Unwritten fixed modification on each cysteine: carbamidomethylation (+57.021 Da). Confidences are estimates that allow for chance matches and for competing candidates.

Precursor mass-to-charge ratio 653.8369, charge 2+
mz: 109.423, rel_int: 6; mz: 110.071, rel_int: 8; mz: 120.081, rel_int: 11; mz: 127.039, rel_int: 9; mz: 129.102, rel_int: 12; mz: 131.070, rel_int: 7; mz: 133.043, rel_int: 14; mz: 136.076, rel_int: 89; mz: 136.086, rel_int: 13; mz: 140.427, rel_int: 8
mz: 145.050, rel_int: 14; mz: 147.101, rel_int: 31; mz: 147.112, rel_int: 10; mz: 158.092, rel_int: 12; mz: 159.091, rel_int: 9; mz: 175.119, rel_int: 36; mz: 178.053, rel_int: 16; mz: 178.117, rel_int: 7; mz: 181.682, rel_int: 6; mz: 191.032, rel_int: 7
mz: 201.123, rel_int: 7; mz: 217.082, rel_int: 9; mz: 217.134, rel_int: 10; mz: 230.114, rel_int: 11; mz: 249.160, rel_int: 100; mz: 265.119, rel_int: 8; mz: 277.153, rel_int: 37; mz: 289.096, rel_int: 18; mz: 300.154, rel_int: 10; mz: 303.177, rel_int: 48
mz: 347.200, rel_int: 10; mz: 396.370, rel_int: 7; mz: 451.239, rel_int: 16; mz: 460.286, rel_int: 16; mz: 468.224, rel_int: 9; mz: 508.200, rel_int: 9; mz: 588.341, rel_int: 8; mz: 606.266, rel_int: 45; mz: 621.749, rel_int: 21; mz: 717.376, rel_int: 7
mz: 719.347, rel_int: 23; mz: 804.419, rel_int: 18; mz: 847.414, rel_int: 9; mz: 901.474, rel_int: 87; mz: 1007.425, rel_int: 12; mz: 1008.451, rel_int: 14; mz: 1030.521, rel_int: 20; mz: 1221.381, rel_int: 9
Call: LYEPSEQIATR [high]
Mods: none | Chemical formula: C57H91N15O20 | Mass error: +2.1 ppm | Matched intensity: 50% | From protein: Uncharacterized protein (CHLRE_12g502150v5, A0A2K3D375) | Measured neutral mass: 1305.659 Da | Order not shown by the fragments: L1-Y2, A9-T10
Fragment ions: 249.160 is a2; 136.076 is immonium Y; 901.474 is y8; 277.153 is b2; 175.119 is y1; 1030.521 is y9; 804.419 is y7; 451.239 is y8++; 460.286 is y4; 158.092 is y1-NH3; 347.200 is y3; 217.082 is internal SE; 588.341 is y5; 717.376 is y6

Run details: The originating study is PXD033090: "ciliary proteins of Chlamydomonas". The specimen is from Chlamydomonas reinhardtii. Enzyme: trypsin. Fragmentation by HCD; spectra measured on Q Exactive HF.